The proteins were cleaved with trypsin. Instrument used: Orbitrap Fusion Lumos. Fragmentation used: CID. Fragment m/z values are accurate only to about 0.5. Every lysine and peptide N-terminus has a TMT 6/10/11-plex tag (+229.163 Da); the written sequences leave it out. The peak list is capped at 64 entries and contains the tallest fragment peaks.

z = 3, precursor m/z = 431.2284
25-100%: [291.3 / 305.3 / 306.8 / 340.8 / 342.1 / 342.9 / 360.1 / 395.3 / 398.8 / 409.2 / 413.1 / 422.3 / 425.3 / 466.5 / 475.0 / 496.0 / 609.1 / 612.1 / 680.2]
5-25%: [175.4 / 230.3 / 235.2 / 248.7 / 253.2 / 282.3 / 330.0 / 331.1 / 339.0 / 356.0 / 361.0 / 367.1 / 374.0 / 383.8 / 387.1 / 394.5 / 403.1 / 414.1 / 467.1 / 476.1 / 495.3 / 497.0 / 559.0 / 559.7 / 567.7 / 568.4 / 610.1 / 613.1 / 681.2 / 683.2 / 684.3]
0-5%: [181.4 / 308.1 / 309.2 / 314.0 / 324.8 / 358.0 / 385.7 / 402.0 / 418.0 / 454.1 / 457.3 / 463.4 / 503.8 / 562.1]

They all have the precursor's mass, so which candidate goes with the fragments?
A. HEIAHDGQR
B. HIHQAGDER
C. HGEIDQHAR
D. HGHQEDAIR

A. Match counts for b and y ions: 20 for A, 7 for B, 5 for C and 6 for D.

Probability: 99%
Peak identities: 306.8: y5^2; 475.0: y4; 680.2: b4; 342.1: y6^2; 409.2: b5^2; 360.1: y3; 425.3: precursor-18^3; 496.0: b2; 612.1: y5; 398.8: y7^2; 466.5: b6^2; 609.1: b3; 340.8: b4^2; 683.2: y6; 681.2: b4 isotope; 367.1: b1; 248.7: b2^2; 476.1: y4 isotope; 613.1: y5 isotope; 361.0: y3 isotope; 497.0: b2 isotope; 610.1: b3 isotope; 339.0: a1; 684.3: y6 isotope